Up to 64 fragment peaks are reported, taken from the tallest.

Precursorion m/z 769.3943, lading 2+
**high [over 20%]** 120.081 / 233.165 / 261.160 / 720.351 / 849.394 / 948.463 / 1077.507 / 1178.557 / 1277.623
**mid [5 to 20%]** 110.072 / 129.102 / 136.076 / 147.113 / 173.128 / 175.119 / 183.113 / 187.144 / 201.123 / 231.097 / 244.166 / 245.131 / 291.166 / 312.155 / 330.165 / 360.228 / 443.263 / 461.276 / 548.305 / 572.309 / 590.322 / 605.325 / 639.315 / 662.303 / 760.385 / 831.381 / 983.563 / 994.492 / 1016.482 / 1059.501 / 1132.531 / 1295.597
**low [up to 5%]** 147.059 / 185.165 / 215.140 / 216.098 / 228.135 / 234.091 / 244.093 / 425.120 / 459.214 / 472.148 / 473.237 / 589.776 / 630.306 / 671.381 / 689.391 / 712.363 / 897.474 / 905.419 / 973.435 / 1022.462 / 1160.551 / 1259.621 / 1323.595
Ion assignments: y1 at 147.113; y3 at 291.166; y6 at 548.305; y7 at 605.325; y8 at 720.351; y9 at 849.394; y10 at 948.463; y11 at 1077.507; y12 at 1178.557; y12²⁺ at 589.776; y13 at 1277.623; y13²⁺ at 639.315; b2 at 261.160; b3 at 360.228; b4 at 461.276; b5 at 590.322; b6 at 689.391; y1-H2O at 129.102; y9-H2O at 831.381; y11-H2O at 1059.501; y12-H2O at 1160.551; y13-H2O at 1259.621; y13-H2O²⁺ at 630.306; b4-H2O at 443.263; b5-H2O at 572.309; b6-H2O at 671.381; a2 at 233.165; parent-H2O²⁺ at 760.385; int(VT-CO) at 173.128; int(VT-H2O) at 183.113; int(VT) at 201.123; int(TE) at 231.097; int(VTE-H2O) at 312.155; int(VTE) at 330.165; imm(F) at 120.081
Match: FLVTEVEN(+0.98)GGSLGSK
Estimated probability: 99%
Monoisotopic mass: 1536.7672 Da | Explained intensity: 79% | Cleavages seen: 10 of 14 | Source protein: Pyruvate kinase PKM (PKM, P14618) | Protein positions: 192-206 | Protein's organism: Homo sapiens | Measured neutral mass: 1536.774 Da | Order not shown by the fragments: F1-L2, G10-L12, G13-S14

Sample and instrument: In terms of species, the sample is from Homo sapiens. Fragmentation was carried out by HCD.